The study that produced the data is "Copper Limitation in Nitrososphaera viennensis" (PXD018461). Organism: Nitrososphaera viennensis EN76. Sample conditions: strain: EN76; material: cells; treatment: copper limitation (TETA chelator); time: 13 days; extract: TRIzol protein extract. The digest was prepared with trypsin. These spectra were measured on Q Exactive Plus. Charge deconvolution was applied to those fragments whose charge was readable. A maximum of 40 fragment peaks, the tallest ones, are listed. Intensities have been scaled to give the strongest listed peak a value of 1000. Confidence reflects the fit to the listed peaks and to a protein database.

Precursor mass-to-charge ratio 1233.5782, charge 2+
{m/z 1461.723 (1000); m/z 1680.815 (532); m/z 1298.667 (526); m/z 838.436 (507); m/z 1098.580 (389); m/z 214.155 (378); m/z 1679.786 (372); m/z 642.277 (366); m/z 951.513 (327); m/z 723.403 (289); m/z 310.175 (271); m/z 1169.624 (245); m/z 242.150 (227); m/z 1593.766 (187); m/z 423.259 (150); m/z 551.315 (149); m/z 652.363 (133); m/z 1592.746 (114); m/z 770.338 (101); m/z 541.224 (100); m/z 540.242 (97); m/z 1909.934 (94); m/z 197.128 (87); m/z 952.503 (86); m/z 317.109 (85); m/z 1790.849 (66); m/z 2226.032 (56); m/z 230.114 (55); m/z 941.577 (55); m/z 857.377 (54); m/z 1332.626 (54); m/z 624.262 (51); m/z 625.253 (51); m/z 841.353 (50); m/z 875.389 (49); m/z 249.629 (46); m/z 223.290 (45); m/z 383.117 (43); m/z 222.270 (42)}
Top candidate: QLSNDTQSMYEAFIDATQLYK, 0.99
PTMs: none
Calculated monoisotopic mass: 2465.1421 Da
Mass error: -0.1 ppm
Explained intensity: 79%
Bond coverage: 14 of 20
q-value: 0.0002
Taxon: Nitrososphaera viennensis
Order taken from the database: Q1-L2, S3-Q7, Y20-K21
Annotated peaks:
{m/z 1461.723 (1000) "y12"; m/z 1680.815 (532) "unassigned"; m/z 1298.667 (526) "y11"; m/z 838.436 (507) "y7"; m/z 1098.580 (389) "y9"; m/z 214.155 (378) "a2"; m/z 1679.786 (372) "y14"; m/z 642.277 (366) "b6-NH3"; m/z 951.513 (327) "y8"; m/z 723.403 (289) "y6"; m/z 310.175 (271) "y2"; m/z 1169.624 (245) "y10"; m/z 242.150 (227) "b2"; m/z 1593.766 (187) "unassigned"; m/z 423.259 (150) "y3"; m/z 551.315 (149) "y4"; m/z 652.363 (133) "y5"; m/z 1592.746 (114) "y13"; m/z 770.338 (101) "b7-NH3"; m/z 541.224 (100) "b5-NH3"; m/z 540.242 (97) "b5-H2O"; m/z 1909.934 (94) "unassigned"; m/z 197.128 (87) "unassigned"; m/z 952.503 (86) "unassigned"; m/z 317.109 (85) "internal SND"; m/z 1790.849 (66) "y15-NH3"; m/z 2226.032 (56) "unassigned"; m/z 230.114 (55) "internal TQ"; m/z 941.577 (55) "unassigned"; m/z 857.377 (54) "unassigned"; m/z 1332.626 (54) "unassigned"; m/z 624.262 (51) "unassigned"; m/z 625.253 (51) "unassigned"; m/z 841.353 (50) "unassigned"; m/z 875.389 (49) "unassigned"; m/z 249.629 (46) "unassigned"; m/z 223.290 (45) "unassigned"; m/z 383.117 (43) "unassigned"; m/z 222.270 (42) "unassigned"}